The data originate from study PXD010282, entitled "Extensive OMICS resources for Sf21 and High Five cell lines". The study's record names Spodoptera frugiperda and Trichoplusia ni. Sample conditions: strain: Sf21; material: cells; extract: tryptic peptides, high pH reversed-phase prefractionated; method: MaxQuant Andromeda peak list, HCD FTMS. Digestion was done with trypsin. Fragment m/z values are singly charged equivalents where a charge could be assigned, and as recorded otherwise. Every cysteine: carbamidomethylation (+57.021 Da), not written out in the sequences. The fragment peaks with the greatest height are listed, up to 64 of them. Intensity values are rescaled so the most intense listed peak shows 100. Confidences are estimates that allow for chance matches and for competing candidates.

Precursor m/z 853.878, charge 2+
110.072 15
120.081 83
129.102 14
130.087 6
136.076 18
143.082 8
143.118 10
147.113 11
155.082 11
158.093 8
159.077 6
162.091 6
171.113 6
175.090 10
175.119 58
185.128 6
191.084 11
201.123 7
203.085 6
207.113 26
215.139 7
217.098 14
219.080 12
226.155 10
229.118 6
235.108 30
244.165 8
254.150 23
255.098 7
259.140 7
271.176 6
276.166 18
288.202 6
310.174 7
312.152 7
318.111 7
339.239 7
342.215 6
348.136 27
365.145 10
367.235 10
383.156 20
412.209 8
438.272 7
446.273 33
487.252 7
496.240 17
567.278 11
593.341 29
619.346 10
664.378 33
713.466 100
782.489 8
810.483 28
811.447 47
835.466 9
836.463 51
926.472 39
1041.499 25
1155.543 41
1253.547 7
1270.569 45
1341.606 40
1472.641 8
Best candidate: FSMADNDDFAFGITR
Assignment confidence: 0.99
Could also be: n/a
Formula: C75H107N19O25S; Monoisotopic mass: 1705.7406 Da; Residues whose order the peaks leave open: F1-S2, G12-I13
Peak assignments:
m/z 175.119: y1
m/z 276.166: y2
m/z 446.273: y4
m/z 593.341: y5
m/z 664.378: y6
m/z 811.447: y7
m/z 926.472: y8
m/z 1041.499: y9
m/z 1155.543: y10
m/z 1270.569: y11
m/z 1341.606: y12
m/z 1472.641: y13
m/z 235.108: b2
m/z 158.093: y1-17
m/z 259.140: y2-17
m/z 1253.547: y11-17
m/z 217.098: b2-18
m/z 348.136: b3-18
m/z 207.113: a2
m/z 143.118: internal GI-28
m/z 171.113: internal GI
m/z 175.090: internal MA-28
m/z 191.084: internal SM-28
m/z 203.085: internal MA
m/z 215.139: internal IT
m/z 219.080: internal SM
m/z 318.111: internal MAD
m/z 120.081: immonium F